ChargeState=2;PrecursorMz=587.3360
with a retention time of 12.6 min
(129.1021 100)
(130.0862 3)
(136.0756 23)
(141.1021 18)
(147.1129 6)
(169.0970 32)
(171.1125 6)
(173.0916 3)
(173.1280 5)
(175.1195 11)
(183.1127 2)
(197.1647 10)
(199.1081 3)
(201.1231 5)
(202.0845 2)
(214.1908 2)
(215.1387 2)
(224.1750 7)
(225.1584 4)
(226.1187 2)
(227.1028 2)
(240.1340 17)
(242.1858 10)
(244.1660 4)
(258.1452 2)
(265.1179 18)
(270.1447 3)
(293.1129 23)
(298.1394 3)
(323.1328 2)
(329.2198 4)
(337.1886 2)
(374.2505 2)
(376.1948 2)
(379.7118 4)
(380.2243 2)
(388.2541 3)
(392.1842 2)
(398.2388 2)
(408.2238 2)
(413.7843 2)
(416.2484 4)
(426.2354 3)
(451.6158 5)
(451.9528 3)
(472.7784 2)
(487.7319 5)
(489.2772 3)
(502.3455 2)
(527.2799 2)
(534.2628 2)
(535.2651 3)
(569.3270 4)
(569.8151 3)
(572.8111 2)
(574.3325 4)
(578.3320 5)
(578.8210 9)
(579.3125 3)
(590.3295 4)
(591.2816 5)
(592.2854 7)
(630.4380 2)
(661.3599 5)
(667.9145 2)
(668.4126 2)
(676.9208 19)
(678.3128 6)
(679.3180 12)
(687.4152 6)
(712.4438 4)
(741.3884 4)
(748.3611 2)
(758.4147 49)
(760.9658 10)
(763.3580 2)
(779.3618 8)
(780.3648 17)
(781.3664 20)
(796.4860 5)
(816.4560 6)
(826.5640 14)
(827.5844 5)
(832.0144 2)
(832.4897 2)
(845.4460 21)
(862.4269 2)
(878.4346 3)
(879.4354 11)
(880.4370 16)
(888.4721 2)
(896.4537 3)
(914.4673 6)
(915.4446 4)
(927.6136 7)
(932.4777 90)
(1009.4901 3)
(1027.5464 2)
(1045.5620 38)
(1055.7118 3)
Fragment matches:
| m/z | ion |
|---|---|
| 175.1195 | y1 +R |
| 376.1948 | y3 +NS |
| 489.2772 | y4 +L |
| 590.3295 | y5 +T |
| 661.3599 | y6 +A |
| 758.4147 | y7 +P |
| 379.7118 | y7²⁺ |
| 845.4460 | y8 +S |
| 932.4777 | y9 +S |
| 1045.5620 | y10 +L |
| 242.1858 | b2 +KL |
| 329.2198 | b3 +S |
| 416.2484 | b4 +S |
| 741.3884 | y7-NH3 |
| 914.4673 | y9-H2O |
| 915.4446 | y9-NH3 |
| 1027.5464 | y10-H2O |
| 224.1750 | b2-H2O |
| 225.1584 | b2-NH3 |
| 398.2388 | b4-H2O |
| 214.1908 | a2 |
| 388.2541 | a4 |
| 578.3320 | p-H2O²⁺ |
| 578.8210 | p-NH3²⁺ |
| 270.1447 | internal PAT |
Ranked matches: {"KLSSPATLNSR": "probable, 90%"}
Modifications: none; Formula: C49H88N16O17; Monoisotopic mass: 1172.6513 Da; Matched intensity: 35%; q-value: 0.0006; Protein: Trypsin (P00761); Protein positions: 97-107; Measured neutral mass: 1172.657 Da; Cleavage: one end was not made by the enzyme; Residues the ladder does not order: N9-S10

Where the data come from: Sample species: Homo sapiens. Enzymatic digestion was performed using trypsin. Data were collected with HCD fragmentation on Orbitrap Exploris 480.